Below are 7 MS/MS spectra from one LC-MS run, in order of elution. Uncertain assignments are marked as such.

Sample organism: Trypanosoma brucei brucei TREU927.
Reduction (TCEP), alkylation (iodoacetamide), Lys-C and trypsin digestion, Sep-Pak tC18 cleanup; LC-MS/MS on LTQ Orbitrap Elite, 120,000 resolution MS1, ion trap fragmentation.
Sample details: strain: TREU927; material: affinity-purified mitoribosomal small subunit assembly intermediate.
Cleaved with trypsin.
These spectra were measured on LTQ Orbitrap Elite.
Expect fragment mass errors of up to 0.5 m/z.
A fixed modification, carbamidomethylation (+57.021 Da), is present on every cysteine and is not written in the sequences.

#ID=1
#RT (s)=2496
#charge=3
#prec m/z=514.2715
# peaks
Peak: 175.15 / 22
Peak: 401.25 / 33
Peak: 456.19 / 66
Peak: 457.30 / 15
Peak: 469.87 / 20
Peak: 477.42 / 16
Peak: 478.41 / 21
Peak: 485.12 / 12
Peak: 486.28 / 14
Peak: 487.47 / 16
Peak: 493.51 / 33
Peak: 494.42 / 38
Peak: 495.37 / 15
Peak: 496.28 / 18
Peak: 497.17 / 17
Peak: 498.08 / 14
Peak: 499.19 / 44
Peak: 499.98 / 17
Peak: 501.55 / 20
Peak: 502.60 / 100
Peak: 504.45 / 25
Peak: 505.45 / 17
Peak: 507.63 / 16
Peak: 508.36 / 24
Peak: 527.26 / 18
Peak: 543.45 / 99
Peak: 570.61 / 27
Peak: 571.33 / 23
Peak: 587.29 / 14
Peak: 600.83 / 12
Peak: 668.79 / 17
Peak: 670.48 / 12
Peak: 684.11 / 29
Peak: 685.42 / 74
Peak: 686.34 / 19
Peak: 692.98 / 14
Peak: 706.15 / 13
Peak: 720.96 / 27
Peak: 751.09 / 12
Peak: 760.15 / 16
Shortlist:
- RIADAYLEADILR, carrying a sodium ion in place of a proton (+21.982 Da) at an undetermined site - 75%
Observed mass: 1539.793 Da
Fragment assignments:
y1+ 175.15
y3+ 401.25
b4+ 456.19
b4+ isotope 457.30
b9-H2O++ 493.51
b9++ 502.60
y8++ 507.63
b5+ 527.26
y9++ 543.45
b10++ 570.61
y10++ 600.83
b12++ or y12-H2O++ 684.11
y12++ 692.98

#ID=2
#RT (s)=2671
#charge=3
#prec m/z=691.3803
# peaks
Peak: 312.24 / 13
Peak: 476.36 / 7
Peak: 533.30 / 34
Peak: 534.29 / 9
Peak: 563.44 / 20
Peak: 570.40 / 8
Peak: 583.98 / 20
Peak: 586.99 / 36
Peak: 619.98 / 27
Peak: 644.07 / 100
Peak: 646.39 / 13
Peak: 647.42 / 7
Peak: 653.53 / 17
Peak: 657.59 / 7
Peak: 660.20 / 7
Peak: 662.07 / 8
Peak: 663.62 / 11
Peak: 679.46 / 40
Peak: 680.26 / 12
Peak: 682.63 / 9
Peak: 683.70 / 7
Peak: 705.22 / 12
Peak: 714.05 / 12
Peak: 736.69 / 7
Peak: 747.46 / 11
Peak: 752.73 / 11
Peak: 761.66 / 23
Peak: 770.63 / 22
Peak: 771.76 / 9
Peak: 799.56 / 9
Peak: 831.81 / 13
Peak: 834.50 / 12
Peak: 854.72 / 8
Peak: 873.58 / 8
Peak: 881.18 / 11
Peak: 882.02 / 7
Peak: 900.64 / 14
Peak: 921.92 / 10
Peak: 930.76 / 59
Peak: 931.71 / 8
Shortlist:
- VLDGYRPVPQLSTLGN(deam)SVR - 80%
Observed mass: 2071.119 Da
Fragment assignments:
y4+ 476.36
y5+ 533.30
y5+ isotope 534.29
b10++ or y15+++ 563.44
y11++ 586.99
b11++ 619.98
y6+ 646.39
b12++ 663.62
b13++ 714.05
y7+ 747.46
b14-H2O++ 761.66
b14++ 770.63
y8+ 834.50
b8+ 900.64
y17++ 930.76

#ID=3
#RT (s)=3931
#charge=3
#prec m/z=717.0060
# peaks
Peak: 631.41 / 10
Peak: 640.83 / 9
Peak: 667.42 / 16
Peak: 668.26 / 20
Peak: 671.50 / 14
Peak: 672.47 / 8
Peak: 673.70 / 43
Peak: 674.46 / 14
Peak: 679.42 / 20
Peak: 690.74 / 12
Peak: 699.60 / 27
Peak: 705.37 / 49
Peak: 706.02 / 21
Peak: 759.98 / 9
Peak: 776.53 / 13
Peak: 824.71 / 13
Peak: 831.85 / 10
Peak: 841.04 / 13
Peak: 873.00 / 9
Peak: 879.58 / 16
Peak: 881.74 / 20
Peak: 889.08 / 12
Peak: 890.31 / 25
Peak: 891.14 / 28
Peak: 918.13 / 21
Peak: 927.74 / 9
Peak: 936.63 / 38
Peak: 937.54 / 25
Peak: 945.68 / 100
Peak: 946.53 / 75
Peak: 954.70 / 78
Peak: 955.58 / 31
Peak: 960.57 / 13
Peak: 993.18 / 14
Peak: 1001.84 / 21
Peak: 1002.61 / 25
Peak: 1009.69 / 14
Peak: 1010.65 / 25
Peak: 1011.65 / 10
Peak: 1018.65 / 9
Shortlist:
- IQQVEGDMFRFEEELLK with a potassium ion in place of a proton (+37.956 Da) (unlocalised) - 90%
Protein match: Uncharacterized protein (Tb05.27M3.100, Q57Z82)
Observed mass: 2147.996 Da
Fragment assignments:
y5+ 631.41
y10++ 671.50
b12++ 759.98
y13++ 841.04
b14++ 889.08
y14++ or y7-NH3+ 890.31
b15-H2O++ 936.63
b15++ 945.68
y15++ 954.70
y16++ 1018.65

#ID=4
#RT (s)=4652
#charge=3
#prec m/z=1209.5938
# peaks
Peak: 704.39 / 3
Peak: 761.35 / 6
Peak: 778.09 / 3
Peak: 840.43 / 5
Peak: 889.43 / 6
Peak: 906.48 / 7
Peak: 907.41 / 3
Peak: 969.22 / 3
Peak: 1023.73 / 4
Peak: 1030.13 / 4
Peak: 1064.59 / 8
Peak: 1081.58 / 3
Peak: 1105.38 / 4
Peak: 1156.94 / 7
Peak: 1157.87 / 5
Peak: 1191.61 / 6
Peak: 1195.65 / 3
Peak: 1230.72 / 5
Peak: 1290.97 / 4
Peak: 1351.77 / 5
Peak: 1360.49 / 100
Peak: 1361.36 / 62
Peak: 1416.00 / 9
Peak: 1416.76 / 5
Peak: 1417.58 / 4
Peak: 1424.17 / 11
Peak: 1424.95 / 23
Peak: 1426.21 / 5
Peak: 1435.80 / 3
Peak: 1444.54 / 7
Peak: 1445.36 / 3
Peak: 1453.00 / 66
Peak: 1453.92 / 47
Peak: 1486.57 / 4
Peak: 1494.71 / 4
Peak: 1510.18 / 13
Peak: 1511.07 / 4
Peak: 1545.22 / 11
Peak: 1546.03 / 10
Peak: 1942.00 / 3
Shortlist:
- GNAYMALGQPYFALADYN(deam)TAAQVLQLSGQHQQR picked at isotope +1 - 30%
- GNAYMALGQPYFALADYNTAAQVLQLSGQHQQR picked at isotope +2 - 20%
- GNAYMALGQ(deam)PYFALADYNTAAQVLQLSGQHQQR picked at isotope +1 - 10%
- GNAYMALGQPYFALADYNTAAQVLQ(deam)LSGQHQQR picked at isotope +1 - 10%
A deamidated peptide is hard to tell from a heavier isotope of the unmodified one.
Observed mass: 3625.760 Da (M+1 peak)
Fragment assignments (top candidate):
b8-NH3+ 761.35
y7+ 840.43
b9-NH3+ 889.43
b9+ 906.48
b9+ isotope 907.41
y26+++ 969.22
y9-NH3+ 1064.59
y9+ 1081.58
y21++ 1156.94
y22++ 1230.72
y24-H2O++ 1351.77
y24++ 1360.49
y25-H2O++ 1416.00
y25++ 1424.95
y26++ 1453.00
y27++ 1510.18
y28++ 1545.22

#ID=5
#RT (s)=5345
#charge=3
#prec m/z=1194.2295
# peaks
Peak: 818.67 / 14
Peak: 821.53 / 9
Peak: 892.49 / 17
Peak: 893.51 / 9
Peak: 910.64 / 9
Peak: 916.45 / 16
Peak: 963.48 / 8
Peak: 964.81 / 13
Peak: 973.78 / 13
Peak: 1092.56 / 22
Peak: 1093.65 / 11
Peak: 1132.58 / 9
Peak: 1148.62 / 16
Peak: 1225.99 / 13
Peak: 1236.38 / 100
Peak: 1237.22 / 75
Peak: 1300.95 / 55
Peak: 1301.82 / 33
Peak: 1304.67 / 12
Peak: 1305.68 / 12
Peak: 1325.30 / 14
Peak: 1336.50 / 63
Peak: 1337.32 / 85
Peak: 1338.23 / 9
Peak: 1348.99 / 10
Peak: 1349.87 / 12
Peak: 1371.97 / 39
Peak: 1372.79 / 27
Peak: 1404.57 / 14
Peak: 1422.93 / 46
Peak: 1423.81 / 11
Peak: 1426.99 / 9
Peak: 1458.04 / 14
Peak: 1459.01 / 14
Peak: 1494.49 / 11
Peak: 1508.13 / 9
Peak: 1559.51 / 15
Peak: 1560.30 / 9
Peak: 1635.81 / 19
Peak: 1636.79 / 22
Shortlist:
- YTTVMAATAAEPAGLQYLAPYAGVTMGEYFMNR + a sodium ion in place of a proton (+21.982 Da) (site open) - 40%
Observed mass: 3579.667 Da
Fragment assignments:
y14++ 818.67
b8-H2O+ 821.53
b9-H2O+ 892.49
b9-H2O+ isotope 893.51
y16++ or b9+ 910.64
y7+ 916.45
b10-H2O+ 963.48
b19++ 973.78
b11+ 1132.58
y9+ 1148.62
y23++ 1300.95
y11+ 1304.67
y11+ isotope 1305.68
y24++ 1336.50
y25++ 1371.97
y27++ 1458.04
b29++ 1508.13
y14+ 1635.81
y14+ isotope 1636.79

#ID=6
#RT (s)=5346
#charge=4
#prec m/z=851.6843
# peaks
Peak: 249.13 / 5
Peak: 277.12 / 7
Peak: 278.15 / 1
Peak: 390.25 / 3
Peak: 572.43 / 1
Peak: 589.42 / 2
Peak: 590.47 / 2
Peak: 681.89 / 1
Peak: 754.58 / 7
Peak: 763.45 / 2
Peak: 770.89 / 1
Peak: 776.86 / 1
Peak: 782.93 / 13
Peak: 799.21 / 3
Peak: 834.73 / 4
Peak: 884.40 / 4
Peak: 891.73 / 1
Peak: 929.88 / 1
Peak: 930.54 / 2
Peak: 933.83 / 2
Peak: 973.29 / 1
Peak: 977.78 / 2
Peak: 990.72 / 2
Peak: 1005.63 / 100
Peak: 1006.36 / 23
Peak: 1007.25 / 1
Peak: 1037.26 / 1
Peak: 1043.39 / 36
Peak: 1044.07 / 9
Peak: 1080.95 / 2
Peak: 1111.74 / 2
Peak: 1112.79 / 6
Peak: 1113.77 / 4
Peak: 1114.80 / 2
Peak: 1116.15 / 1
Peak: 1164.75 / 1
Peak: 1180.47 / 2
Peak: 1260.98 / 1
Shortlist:
- YLLPEDEAIQHDLVVAAYSLSEIATSENRR picked at isotope +1 - 70%
- YLLPEDEAIQHDLVVAAYSLSEIATSEN(deam)RR - 10%
A deamidated peptide is hard to tell from a heavier isotope of the unmodified one.
Observed mass: 3402.708 Da (M+1 peak)
Fragment assignments (top candidate):
a2+ 249.13
b2+ 277.12
b3+ 390.25
y13++ 763.45
y14++ 799.21
y15++ 834.73
y16++ 884.40
y27+++ 1005.63

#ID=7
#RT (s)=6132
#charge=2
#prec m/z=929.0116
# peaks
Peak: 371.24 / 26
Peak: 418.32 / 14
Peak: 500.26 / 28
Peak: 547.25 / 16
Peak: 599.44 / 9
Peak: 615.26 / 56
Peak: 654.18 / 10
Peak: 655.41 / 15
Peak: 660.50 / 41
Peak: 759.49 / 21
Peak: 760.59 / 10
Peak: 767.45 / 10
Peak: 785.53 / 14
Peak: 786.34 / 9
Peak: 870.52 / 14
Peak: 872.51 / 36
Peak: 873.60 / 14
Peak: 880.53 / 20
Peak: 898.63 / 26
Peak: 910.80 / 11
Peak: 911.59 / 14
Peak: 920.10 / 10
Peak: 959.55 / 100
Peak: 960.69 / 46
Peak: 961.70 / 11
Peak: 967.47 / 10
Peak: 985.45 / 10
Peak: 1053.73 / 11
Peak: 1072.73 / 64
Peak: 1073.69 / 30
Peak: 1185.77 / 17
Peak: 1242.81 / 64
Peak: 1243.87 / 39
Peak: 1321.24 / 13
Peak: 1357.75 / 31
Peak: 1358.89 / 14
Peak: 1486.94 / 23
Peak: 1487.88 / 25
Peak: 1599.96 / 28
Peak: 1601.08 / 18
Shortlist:
- PCIEDGLLSLVLEAVTK - 90%
Molecular formula: C82H141N19O27S
Precursor mass error: +6.5 ppm
Intensity explained: 88%
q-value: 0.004
Protein match: Uncharacterized protein (Tb11.47.0024, Q387C7)
Observed mass: 1856.009 Da
Stretches of unproven order: P1-C2, A14-K17
Fragment assignments:
b3+ 371.24
y4+ 418.32
b4+ 500.26
y5+ 547.25
b5+ 615.26
b6-H2O+ 654.18
y6+ 660.50
y7+ 759.49
y7+ isotope 760.59
b7-H2O+ 767.45
b7+ 785.53
a8+ 870.52
y8+ 872.51
y8+ isotope 873.60
y16++ or b8-H2O+ 880.53
precursor-H2O++ 920.10
y9+ 959.55
y9+ isotope 960.69
b9-H2O+ 967.47
b9+ 985.45
y10+ 1072.73
y10+ isotope 1073.69
y11+ 1185.77
y12+ 1242.81
y12+ isotope 1243.87
y13+ 1357.75
y13+ isotope 1358.89
y14+ 1486.94
y14+ isotope 1487.88
y15+ 1599.96
y15+ isotope 1601.08